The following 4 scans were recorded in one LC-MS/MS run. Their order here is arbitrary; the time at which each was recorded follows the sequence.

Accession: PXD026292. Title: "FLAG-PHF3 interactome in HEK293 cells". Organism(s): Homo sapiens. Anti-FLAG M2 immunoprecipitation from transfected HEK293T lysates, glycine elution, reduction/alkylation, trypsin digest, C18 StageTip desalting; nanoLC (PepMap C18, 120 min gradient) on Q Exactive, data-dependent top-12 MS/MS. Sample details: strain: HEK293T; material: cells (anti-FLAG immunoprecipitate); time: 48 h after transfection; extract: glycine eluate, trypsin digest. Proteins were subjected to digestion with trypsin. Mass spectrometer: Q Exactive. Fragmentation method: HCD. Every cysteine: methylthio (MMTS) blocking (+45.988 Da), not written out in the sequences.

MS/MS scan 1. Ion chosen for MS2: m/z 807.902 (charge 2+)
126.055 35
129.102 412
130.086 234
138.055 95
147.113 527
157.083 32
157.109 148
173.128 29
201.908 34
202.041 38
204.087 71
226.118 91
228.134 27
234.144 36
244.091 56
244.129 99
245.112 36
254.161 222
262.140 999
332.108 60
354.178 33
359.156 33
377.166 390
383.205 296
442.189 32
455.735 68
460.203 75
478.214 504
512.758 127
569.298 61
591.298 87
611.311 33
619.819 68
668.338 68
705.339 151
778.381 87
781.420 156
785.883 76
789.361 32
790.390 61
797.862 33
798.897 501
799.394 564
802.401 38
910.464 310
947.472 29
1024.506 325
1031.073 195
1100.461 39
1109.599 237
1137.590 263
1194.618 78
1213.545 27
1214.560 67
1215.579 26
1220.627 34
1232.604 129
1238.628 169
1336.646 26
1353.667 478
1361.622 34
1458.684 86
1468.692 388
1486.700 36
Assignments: 129.102 = y1-H2O, 130.086 = y1-NH3, 147.113 = y1, 228.134 = internal-NI, 244.091 = internal-EN, 244.129 = y2-H2O, 245.112 = y2-NH3, 254.161 = b2, 262.140 = y2, 332.108 = internal-TDD, 359.156 = y3-H2O, 377.166 = y3, 383.205 = b3, 455.735 = b8 2+, 460.203 = y4-H2O, 478.214 = y4, 512.758 = b9 2+, 569.298 = b10 2+, 591.298 = y5, 611.311 = b11-NH3 2+, 619.819 = b11 2+, 668.338 = b6, 705.339 = y6, 781.420 = b7, 798.897 = precursor-H2O 2+, 799.394 = precursor-NH3 2+, 910.464 = b8, 947.472 = y8, 1024.506 = b9, 1109.599 = a10, 1137.590 = b10, 1215.579 = y11-NH3, 1220.627 = b11-H2O, 1232.604 = y11, 1238.628 = b11, 1336.646 = b12-NH3, 1353.667 = b12, 1458.684 = y13, 1468.692 = b13
Interpretation: RPEPSTLENITDDK
Reliability: 99%
Elution time: 61.1 minutes

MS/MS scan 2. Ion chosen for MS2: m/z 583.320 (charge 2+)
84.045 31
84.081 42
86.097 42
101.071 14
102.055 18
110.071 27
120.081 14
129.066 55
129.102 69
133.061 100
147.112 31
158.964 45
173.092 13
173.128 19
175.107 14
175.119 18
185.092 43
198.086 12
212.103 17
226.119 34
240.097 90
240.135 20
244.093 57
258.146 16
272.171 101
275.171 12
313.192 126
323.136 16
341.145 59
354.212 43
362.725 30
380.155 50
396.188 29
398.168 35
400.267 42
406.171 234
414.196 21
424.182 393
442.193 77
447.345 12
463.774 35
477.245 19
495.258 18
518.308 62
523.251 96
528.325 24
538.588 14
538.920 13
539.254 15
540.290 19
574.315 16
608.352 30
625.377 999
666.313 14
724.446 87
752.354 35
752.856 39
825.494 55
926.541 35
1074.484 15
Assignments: 84.045 = a1, 84.081 = imm. K-NH3, 101.071 = imm. Q, 175.119 = y1, 212.103 = a2, 226.119 = internal-PQ, 240.097 = b2, 272.171 = y2, 313.192 = y5 2+, 323.136 = b3-H2O, 341.145 = b3, 354.212 = y6-NH3 2+, 362.725 = y6 2+, 400.267 = y3, 414.196 = a4, 424.182 = b4-H2O, 442.193 = b4, 463.774 = y8 2+, 523.251 = b5-H2O, 528.325 = y4, 574.315 = precursor-H2O 2+, 608.352 = y5-NH3, 625.377 = y5, 724.446 = y6, 825.494 = y7, 926.541 = y8
Interpretation: (-17.03)-QQTTVPQKPR
Reliability: 99%
Elution time: 30.7 minutes

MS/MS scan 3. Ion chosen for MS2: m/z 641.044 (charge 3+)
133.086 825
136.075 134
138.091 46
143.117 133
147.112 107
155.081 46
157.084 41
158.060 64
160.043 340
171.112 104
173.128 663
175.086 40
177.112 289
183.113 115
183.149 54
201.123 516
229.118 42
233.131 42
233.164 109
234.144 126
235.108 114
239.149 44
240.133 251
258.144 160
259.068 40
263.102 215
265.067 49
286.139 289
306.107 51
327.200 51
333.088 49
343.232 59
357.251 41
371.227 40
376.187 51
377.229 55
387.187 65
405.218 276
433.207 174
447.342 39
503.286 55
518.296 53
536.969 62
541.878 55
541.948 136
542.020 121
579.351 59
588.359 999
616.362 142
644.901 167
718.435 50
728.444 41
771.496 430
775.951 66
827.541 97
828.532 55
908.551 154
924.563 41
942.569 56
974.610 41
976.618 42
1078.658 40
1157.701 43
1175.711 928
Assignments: 143.117 = internal-GL-CO, 147.112 = y1, 155.081 = internal-PG, 171.112 = internal-GL, 173.128 = a2, 183.113 = b2-H2O, 201.123 = b2, 229.118 = internal-LD, 234.144 = y2, 235.108 = internal-DF-CO, 240.133 = b3-H2O, 258.144 = b3, 263.102 = internal-DF, 286.139 = internal-GLD, 343.232 = a4, 371.227 = b4, 376.187 = internal-LDF, 387.187 = internal-TGLD, 433.207 = internal-GLDF, 579.351 = y11-H2O 2+, 588.359 = y11 2+, 644.901 = y12 2+, 718.435 = y13 2+, 771.496 = y7, 775.951 = y14 2+, 908.551 = y8, 1078.658 = y10, 1157.701 = y11-H2O, 1175.711 = y11
Interpretation: VTGLDFIPGLHPILTLSK
Reliability: 99%
Elution time: 152.4 minutes

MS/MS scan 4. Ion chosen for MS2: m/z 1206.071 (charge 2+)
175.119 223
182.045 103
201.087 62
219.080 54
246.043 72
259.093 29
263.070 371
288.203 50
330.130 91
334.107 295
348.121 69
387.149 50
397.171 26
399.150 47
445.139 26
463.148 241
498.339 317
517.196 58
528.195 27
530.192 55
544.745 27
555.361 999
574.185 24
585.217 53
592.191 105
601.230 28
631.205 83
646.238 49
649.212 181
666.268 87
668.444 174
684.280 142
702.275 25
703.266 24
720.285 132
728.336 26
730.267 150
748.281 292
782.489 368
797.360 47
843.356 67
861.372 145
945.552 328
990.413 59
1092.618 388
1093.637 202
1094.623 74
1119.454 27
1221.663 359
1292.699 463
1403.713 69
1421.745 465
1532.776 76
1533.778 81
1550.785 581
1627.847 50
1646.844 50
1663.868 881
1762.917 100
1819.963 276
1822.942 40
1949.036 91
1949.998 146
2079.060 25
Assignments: 175.119 = y1, 201.087 = internal-AE, 219.080 = internal-M(+15.99)A, 259.093 = internal-EE, 263.070 = b2, 288.203 = y2, 330.130 = internal-AEE, 334.107 = b3, 348.121 = internal-M(+15.99)AE, 387.149 = internal-AEEG, 399.150 = b4-CH4SO, 445.139 = b4-H2O, 463.148 = b4, 498.339 = y4, 528.195 = b5-CH4SO, 555.361 = y5, 574.185 = b5-H2O, 585.217 = b6-CH4SO, 592.191 = b5, 631.205 = b6-H2O, 649.212 = b6, 668.444 = y6, 684.280 = b7-CH4SO, 720.285 = a7, 730.267 = b7-H2O, 748.281 = b7, 782.489 = y7, 843.356 = b8-H2O, 861.372 = b8, 945.552 = y8, 990.413 = b9, 1092.618 = y9, 1119.454 = b10, 1221.663 = y10, 1292.699 = y11, 1421.745 = y12, 1532.776 = y13-H2O, 1533.778 = y13-H2O isotope, 1550.785 = y13, 1646.844 = y14-NH3, 1663.868 = y14, 1819.963 = y16
Interpretation: DM(+15.99)AEEGVLEEAEFYNIGPLIR
Reliability: 99%
Elution time: 170.6 minutes